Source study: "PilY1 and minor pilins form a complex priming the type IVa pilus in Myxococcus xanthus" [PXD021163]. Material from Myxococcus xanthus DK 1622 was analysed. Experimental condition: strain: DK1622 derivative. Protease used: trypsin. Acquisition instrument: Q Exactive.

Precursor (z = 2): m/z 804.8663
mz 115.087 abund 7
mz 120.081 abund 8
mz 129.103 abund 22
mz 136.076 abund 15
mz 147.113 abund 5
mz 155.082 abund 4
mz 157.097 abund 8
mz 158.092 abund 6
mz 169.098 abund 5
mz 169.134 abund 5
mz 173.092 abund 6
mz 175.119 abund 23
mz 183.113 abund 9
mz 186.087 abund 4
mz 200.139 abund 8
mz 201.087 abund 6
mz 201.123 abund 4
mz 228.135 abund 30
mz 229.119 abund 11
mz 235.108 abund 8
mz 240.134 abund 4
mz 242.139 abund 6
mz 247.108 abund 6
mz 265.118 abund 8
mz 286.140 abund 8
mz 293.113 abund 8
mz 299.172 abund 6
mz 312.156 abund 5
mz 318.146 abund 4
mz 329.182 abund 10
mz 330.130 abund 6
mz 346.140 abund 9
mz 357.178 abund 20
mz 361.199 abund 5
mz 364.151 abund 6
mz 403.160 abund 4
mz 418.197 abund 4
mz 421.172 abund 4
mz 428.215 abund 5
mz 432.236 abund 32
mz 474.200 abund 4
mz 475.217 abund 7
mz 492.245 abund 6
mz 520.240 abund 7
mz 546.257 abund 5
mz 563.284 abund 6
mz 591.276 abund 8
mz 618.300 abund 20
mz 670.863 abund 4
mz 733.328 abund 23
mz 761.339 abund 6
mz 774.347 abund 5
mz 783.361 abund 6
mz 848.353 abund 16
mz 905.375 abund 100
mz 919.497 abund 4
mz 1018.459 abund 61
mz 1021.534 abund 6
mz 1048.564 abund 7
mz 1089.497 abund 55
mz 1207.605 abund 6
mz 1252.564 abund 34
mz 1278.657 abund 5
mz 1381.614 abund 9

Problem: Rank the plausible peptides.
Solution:
* AGVEYALGDDADAWR [0.99]

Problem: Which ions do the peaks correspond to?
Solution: 905.375 (y8); 1018.459 (y9); 1089.497 (y10); 1252.564 (y11); 432.236 (y3); 228.135 (b3); 733.328 (y6); 175.119 (y1); 129.103 (internal GV-CO); 618.300 (y5); 357.178 (b4); 848.353 (y7); 136.076 (Y immonium); 229.119 (internal VE); 329.182 (a4); 1381.614 (y12); 346.140 (internal EYA-H2O); 591.276 (b6); 157.097 (internal GV); 235.108 (internal YA); 265.118 (internal EY-CO); 286.140 (internal GVE); 293.113 (internal EY); 200.139 (a3); 520.240 (b5); 364.151 (internal EYA); 492.245 (a5); 158.092 (y1-NH3); 563.284 (a6); 361.199 (y2); 201.123 (internal VE-CO)